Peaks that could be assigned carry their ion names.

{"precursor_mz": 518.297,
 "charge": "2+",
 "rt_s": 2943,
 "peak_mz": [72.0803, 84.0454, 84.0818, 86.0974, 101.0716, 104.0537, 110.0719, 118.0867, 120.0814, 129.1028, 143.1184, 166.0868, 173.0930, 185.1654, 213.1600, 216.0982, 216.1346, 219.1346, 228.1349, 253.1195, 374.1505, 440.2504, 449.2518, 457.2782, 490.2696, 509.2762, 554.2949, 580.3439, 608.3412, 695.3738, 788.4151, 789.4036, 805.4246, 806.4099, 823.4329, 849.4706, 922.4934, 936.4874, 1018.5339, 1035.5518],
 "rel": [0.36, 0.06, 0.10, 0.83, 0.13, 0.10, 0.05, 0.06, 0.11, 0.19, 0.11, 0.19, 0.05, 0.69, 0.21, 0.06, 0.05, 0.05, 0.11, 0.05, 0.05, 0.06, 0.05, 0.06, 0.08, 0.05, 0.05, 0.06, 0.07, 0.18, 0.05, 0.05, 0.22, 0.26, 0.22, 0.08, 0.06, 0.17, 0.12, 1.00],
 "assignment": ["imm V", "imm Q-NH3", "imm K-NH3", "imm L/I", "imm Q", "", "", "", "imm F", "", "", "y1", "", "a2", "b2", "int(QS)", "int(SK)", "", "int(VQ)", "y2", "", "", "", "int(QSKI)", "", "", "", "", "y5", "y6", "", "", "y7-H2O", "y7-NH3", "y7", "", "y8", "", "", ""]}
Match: IVQSKINSF - confident
Elemental formula: C47H78N12O14
Theoretical neutral mass: 1034.5760 Da
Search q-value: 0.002
Protein match: Cytoskeleton-associated protein 2 (CKAP2, Q8WWK9)
Protein positions: 183-191
Protein's organism: Homo sapiens
Residues the ladder does not order: K5-N7

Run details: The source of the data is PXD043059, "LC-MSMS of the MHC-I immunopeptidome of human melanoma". Derived from Homo sapiens. The sample: extract: MHC class I immunoprecipitated peptides. No protease was added before measurement. MS instrument: orbitrap.